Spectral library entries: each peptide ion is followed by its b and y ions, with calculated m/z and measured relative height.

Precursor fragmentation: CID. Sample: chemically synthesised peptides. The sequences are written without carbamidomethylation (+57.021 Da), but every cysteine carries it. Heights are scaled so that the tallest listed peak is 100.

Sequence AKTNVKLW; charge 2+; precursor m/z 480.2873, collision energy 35
200.139 43 b_2
205.097 35 y_1
301.187 8 b_3
318.181 25 y_2
378.242 6 b_7^2
380.721 2 y_6^2
415.230 8 b_4
444.769 20 y_7^2
446.276 25 y_3
514.298 11 b_5
545.345 9 y_4
642.393 25 b_6
659.388 23 y_5
755.477 40 b_7
760.435 100 y_6

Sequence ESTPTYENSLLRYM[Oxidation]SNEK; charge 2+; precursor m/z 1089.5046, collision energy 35
477.230 25 y_4
787.329 17 y_6
922.379 25 b_8
930.943 100 y_15^2
943.430 33 y_7
981.467 33 y_16^2
1016.452 17 b_17^2
1024.983 33 y_17^2
1056.514 33 y_8
1256.630 8 y_10
1370.673 33 y_11
1391.680 25 b_12
1499.716 25 y_12
1554.743 8 b_13
1701.779 8 b_14

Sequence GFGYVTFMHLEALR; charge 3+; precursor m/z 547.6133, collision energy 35
205.097 6 b_2
262.119 3 b_3
369.716 2 y_6^2
425.182 7 b_4
435.237 3 y_7^2
508.771 7 y_8^2
520.737 2 b_9^2
524.250 7 b_5
559.295 16 y_9^2
601.367 1 y_5
608.829 34 y_10^2
625.298 2 b_6
690.361 14 y_11^2
718.871 100 y_12^2
772.366 2 b_7

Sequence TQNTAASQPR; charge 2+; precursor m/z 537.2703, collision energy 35
175.119 9 y_1
230.114 33 b_2
272.172 56 y_2
344.156 11 b_3
400.230 19 y_3
422.717 5 y_8^2
445.204 19 b_4
486.746 7 y_9^2
487.262 46 y_4
516.241 30 b_5
558.299 70 y_5
587.278 5 b_6
629.337 54 y_6
674.310 11 b_7
730.384 25 y_7
802.369 26 b_8
844.427 100 y_8
899.422 2 b_9

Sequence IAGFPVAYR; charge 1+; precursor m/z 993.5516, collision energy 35
338.182 13 y_2
389.218 13 b_4
409.219 18 y_3
486.271 9 b_5
585.340 35 b_6
605.341 100 y_5
656.377 45 b_7
752.409 45 y_6
809.430 80 y_7
819.440 40 b_8
880.468 22 y_8

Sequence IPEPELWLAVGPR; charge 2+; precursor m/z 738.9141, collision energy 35
272.172 5 y_2
329.193 18 y_3
340.187 15 b_3
428.262 14 y_4
437.239 4 b_4
456.277 13 y_8^2
499.299 21 y_5
520.798 3 y_9^2
566.282 18 b_5
569.324 56 y_10^2
612.383 37 y_6
633.846 22 y_11^2
679.366 21 b_6
682.372 92 y_12^2
798.462 33 y_7
865.445 15 b_7
911.546 23 y_8
978.529 4 b_8
1040.589 4 y_9
1049.567 13 b_9
1137.641 100 y_10
1148.635 12 b_10
1205.656 3 b_11
1266.684 17 y_11
1302.709 3 b_12

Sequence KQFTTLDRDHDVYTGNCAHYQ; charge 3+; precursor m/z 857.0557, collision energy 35
257.161 1 b_2
310.140 8 y_2
404.229 3 b_3
447.199 8 y_3
495.772 3 b_8^2
505.277 1 b_4
518.236 4 y_4
553.285 11 b_9^2
557.225 3 y_9^2
606.325 10 b_5
621.815 17 b_10^2
664.272 6 y_11^2
678.266 10 y_5
679.328 59 b_11^2
719.409 15 b_6
728.863 49 b_12^2
732.802 20 y_12^2
790.315 3 y_13^2
792.309 10 y_6
810.394 42 b_13^2
834.436 21 b_7
849.331 18 y_7
860.918 1 b_14^2
868.366 21 y_14^2
889.429 6 b_15^2
925.879 10 y_15^2
946.450 7 b_16^2
950.378 28 y_8
982.421 8 y_16^2
990.537 1 b_8
1026.466 13 b_17^2
1032.945 15 y_17^2
1061.984 62 b_18^2
1083.469 32 y_18^2
1105.564 15 b_9
1113.442 39 y_9
1130.514 62 b_19^2
1157.003 100 y_19^2
1212.510 77 y_10
1221.032 41 y_20^2
1242.623 3 b_10
1327.537 8 y_11
1464.596 10 y_12

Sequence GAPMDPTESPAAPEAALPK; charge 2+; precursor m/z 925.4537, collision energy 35
357.159 2 b_4
472.186 4 b_5
499.324 1 y_5
670.286 2 b_7
689.864 19 y_14^2
725.419 17 y_7
747.378 2 y_15^2
796.456 4 y_8
799.329 12 b_8
861.424 100 y_17^2
867.493 2 y_9
886.361 12 b_9
964.546 26 y_10
1051.578 22 y_11
1054.451 3 b_11
1125.488 11 b_12
1180.621 4 y_12
1281.668 2 y_13
1351.583 1 b_14
1378.721 26 y_14
1493.658 5 b_16
1606.742 6 b_17

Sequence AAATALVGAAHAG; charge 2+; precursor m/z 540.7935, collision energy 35
214.119 2 b_3
284.135 14 y_3
315.166 5 b_4
355.172 14 y_4
386.203 13 b_5
426.210 37 y_5
434.238 2 y_10^2
467.759 53 b_11^2
469.756 5 y_11^2
483.231 100 y_6
499.287 28 b_6
503.277 24 b_12^2
505.275 2 y_12^2
582.299 36 y_7
598.356 59 b_7
655.377 26 b_8
695.383 32 y_8
726.414 15 b_9
766.421 11 y_9
797.452 18 b_10
867.468 7 y_10
934.510 20 b_11
938.505 3 y_11

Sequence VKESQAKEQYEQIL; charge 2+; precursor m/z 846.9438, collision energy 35
357.213 2 b_3
373.245 1 y_3
444.245 1 b_4
572.304 5 b_5
596.304 1 b_10^2
625.325 1 y_10^2
643.341 8 b_6
660.825 6 b_11^2
665.350 1 y_5
668.841 3 y_11^2
724.854 40 b_12^2
733.362 2 y_12^2
771.436 8 b_7
781.396 100 b_13^2
793.409 2 y_6
797.410 3 y_13^2
900.479 6 b_8
1028.537 9 b_9
1050.547 5 y_8
1121.584 5 y_9
1191.600 10 b_10
1320.643 10 b_11
1336.674 3 y_11
1448.702 2 b_12
1465.717 4 y_12

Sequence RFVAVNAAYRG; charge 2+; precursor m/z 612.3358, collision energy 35
287.179 12 b_5^2
304.177 7 b_2
344.200 5 b_6^2
375.698 9 y_7^2
379.719 14 b_7^2
395.204 7 y_3
403.245 5 b_3
411.217 3 y_8^2
415.238 5 b_8^2
460.751 3 y_9^2
466.241 9 y_4
474.282 16 b_4
537.278 14 y_5
573.351 29 b_5
574.820 76 b_10^2
651.321 26 y_6
687.394 26 b_6
750.389 16 y_7
758.431 28 b_7
821.426 38 y_8
829.468 100 b_8
920.495 59 y_9
992.531 31 b_9
1067.563 84 y_10

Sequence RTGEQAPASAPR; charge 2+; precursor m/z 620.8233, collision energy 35
175.119 2 y_1
272.172 18 y_2
315.178 9 b_3
335.188 2 y_7^2
343.209 6 y_3
399.217 7 y_8^2
444.220 40 b_4
449.723 5 b_9^2
492.249 2 y_10^2
533.767 18 b_11^2
542.773 16 y_11^2
572.279 80 b_5
598.331 100 y_6
643.316 30 b_6
669.368 22 y_7
797.426 48 y_8
811.406 13 b_8
898.438 15 b_9
969.475 77 b_10
983.490 21 y_10
1066.528 15 b_11
1084.538 40 y_11

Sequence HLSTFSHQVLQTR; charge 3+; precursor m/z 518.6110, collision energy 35
175.119 3 y_1
251.150 25 b_2
259.158 3 y_4^2
276.167 4 y_2
338.182 1 b_3
372.722 3 y_6^2
404.225 10 y_3
405.698 13 b_7^2
439.230 2 b_4
441.251 12 y_7^2
469.728 57 b_8^2
484.767 5 y_8^2
558.301 4 y_9^2
575.804 4 b_10^2
586.298 3 b_5
608.825 8 y_10^2
616.378 39 y_5
639.833 3 b_11^2
652.341 100 y_11^2
673.330 8 b_6
690.357 3 b_12^2
708.883 35 y_12^2
744.436 22 y_6
810.389 7 b_7
881.495 2 y_7